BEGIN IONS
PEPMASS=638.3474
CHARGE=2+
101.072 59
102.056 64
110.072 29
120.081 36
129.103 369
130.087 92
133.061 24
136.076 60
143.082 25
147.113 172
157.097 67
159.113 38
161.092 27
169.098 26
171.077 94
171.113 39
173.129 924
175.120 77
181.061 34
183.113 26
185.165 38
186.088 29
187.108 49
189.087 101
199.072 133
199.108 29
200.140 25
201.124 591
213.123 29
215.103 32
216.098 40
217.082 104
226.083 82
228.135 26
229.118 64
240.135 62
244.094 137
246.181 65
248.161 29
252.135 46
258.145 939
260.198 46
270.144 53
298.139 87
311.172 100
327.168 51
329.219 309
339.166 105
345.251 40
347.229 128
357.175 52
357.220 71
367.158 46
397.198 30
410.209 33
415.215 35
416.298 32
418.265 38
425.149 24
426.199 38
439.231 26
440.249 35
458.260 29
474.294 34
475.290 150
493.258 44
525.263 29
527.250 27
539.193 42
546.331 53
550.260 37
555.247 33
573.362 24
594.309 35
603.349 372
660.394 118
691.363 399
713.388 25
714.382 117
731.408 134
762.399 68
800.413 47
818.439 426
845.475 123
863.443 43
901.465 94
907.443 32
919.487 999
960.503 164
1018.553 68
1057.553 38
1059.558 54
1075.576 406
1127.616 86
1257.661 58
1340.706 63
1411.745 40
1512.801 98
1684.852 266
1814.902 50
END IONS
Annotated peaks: 101.072 = imm Q; 129.103 = y1-H2O+; 130.087 = y1-NH3+; 147.113 = y1+; 157.097 = internal GV; 161.092 = internal TS-CO; 171.077 = internal TS-H2O; 171.113 = internal LG; 173.129 = a2+; 183.113 = b2-H2O+; 186.088 = internal QG; 189.087 = internal TS; 201.124 = b2+; 216.098 = internal SQ; 240.135 = b3-H2O+; 258.145 = b3+; 260.198 = y2+; 329.219 = y3-H2O+; 347.229 = y3+; 418.265 = y4+; 440.249 = b5-H2O+; 458.260 = b5+; 475.290 = y5+; 546.331 = y6+; 603.349 = y7+; 713.388 = y8-H2O+; 714.382 = y8-NH3+; 731.408 = y8+; 818.439 = y9+; 901.465 = y10-H2O+; 919.487 = y10+; 1018.553 = y11+; 1057.553 = y12-H2O+; 1075.576 = y12+
Proposed peptide: SLGVTSQGAGASLK
ID confidence: 99%
Molecular formula: C53H94N16O20
Calculated mass: 1274.6830 Da
Cleavages seen: 12 of 13
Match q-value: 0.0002
Neutral mass: 1274.680 Da

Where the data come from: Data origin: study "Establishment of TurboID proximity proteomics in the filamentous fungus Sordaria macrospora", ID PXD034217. Species: Sordaria macrospora. Recorded for this sample: material: mycelium; medium: Sordaria Westergaard's medium with 50 nM biotin and 40 mg/L arginine; time: 4 days growth; treatment: biotin boost 10 µM, 30 min; extract: biotin affinity purification (Strep-Tactin). Enzyme: trypsin. For these measurements the instrument was Q Exactive HF. Fragment peaks have been charge-reduced to 1+ wherever their charge could be determined.